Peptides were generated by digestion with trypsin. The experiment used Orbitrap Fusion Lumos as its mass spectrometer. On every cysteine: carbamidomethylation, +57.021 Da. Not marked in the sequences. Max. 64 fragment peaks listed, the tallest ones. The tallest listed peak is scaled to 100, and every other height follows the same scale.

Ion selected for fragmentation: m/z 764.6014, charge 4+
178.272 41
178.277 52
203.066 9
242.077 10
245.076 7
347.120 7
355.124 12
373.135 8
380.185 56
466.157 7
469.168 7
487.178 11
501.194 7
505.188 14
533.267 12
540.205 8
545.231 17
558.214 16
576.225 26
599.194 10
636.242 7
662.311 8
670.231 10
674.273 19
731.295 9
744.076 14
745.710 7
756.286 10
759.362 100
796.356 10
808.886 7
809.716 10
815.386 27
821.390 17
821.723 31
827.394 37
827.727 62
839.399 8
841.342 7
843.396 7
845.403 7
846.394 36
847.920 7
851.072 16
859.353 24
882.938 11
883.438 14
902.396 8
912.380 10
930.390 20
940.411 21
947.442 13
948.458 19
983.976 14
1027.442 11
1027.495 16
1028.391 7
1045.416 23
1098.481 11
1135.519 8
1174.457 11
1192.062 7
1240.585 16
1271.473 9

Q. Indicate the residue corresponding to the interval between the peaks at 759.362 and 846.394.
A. That is a gap of 87.032, so it matches serine (S) (residue mass 87.032).

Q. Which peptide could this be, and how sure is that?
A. DSGSSAAPGNGTSAMATRSITTSTSPEQTER 99%

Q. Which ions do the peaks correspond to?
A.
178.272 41 unknown
178.277 52 unknown
203.066 9 b2
242.077 10 b3-18
245.076 7 unknown
347.120 7 b4
355.124 12 unknown
373.135 8 unknown
380.185 56 y6(2+)
466.157 7 unknown
469.168 7 unknown
487.178 11 b6-18
501.194 7 unknown
505.188 14 b6
533.267 12 y4
540.205 8 unknown
545.231 17 unknown
558.214 16 b7-18
576.225 26 b7
599.194 10 unknown
636.242 7 unknown
662.311 8 y5
670.231 10 unknown
674.273 19 unknown
731.295 9 unknown
744.076 14 unknown
745.710 7 unknown
756.286 10 unknown
759.362 100 y6
796.356 10 unknown
808.886 7 unknown
809.716 10 unknown
815.386 27 unknown
821.390 17 unknown
821.723 31 unknown
827.394 37 y24(3+)
827.727 62 y24(3+) iso1
839.399 8 unknown
841.342 7 unknown
843.396 7 unknown
845.403 7 unknown
846.394 36 y7
847.920 7 unknown
851.072 16 y25(3+)
859.353 24 unknown
882.938 11 y16(2+)
883.438 14 y16(2+) iso1
902.396 8 unknown
912.380 10 unknown
930.390 20 unknown
940.411 21 unknown
947.442 13 y8
948.458 19 y17(2+)
983.976 14 y18(2+)
1027.442 11 unknown
1027.495 16 y19(2+)
1028.391 7 unknown
1045.416 23 unknown
1098.481 11 unknown
1135.519 8 y10
1174.457 11 unknown
1192.062 7 y23(2+)
1240.585 16 y24(2+)
1271.473 9 unknown

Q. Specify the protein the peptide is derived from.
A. DNA replication licensing factor MCM6 (MCM6, P53091), residues 231 to 261.

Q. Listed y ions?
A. y4, y5, y6, y7, y8, y10, y16, y17, y18, y19, y23, y24 and y25.

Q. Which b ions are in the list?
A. b2, b4, b6 and b7.